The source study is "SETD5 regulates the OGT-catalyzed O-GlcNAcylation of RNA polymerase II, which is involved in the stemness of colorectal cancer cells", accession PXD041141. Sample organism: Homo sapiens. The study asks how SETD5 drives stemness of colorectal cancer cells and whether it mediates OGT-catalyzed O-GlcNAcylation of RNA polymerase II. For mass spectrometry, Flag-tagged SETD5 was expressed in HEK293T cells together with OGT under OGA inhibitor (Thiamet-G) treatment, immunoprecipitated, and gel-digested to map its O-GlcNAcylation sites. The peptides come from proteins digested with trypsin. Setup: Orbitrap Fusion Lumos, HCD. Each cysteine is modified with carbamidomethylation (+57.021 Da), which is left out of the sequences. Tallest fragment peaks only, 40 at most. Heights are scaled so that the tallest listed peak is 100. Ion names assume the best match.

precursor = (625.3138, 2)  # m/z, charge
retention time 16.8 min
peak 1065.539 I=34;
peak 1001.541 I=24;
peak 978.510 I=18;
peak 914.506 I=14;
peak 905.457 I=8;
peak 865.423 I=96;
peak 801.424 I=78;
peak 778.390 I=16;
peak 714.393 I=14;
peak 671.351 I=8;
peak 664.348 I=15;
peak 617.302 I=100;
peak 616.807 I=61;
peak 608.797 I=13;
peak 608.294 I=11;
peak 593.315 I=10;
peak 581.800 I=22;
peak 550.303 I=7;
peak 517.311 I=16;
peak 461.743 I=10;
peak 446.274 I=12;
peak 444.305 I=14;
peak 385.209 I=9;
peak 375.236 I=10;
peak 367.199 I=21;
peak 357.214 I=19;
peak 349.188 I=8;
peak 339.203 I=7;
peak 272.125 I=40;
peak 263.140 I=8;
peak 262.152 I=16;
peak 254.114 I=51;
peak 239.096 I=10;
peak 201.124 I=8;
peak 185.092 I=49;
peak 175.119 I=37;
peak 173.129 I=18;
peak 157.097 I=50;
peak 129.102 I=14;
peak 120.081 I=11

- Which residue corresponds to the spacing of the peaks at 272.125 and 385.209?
  The difference is 113.084, which corresponds to leucine or isoleucine (L/I), residue mass 113.084.

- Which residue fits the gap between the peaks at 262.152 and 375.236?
  With a residue mass of 113.084, leucine or isoleucine (L/I) matches the gap of 113.084.

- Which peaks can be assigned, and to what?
  y1 +R at 175.119 | y2 +S at 262.152 | y3 +L at 375.236 | y4 +A at 446.274 | y5 +A at 517.311 | y6 +M(ox) at 664.348 | y7 +N at 778.390 | y8 +S at 865.423 | y9 +I at 978.510 | y10 +S at 1065.539 | y11^2+ +P at 581.800 | b2 +SP at 185.092 | b3 +S at 272.125 | b4 +I at 385.209 | y7-64 at 714.393 | y8-64 at 801.424 | y9-64 at 914.506 | y10-64 at 1001.541 | b3-18 at 254.114 | b4-18 at 367.199 | a2 at 157.097 | a4 at 357.214 | precursor-64^2+ at 593.315 | precursor-17^2+ at 616.807 | internal SI-28 at 173.129 | internal SI at 201.124

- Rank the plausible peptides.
  #1 SPSISNM(ox)AALSR (confidence 0.99)

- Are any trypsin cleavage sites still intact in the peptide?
  It has none.

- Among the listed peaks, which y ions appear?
  y1, y2, y3, y4, y5, y6, y7, y8, y9, y10 and y11.

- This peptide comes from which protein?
  Anaphase-promoting complex subunit 1 (ANAPC1, Q9H1A4), residues 341 to 352.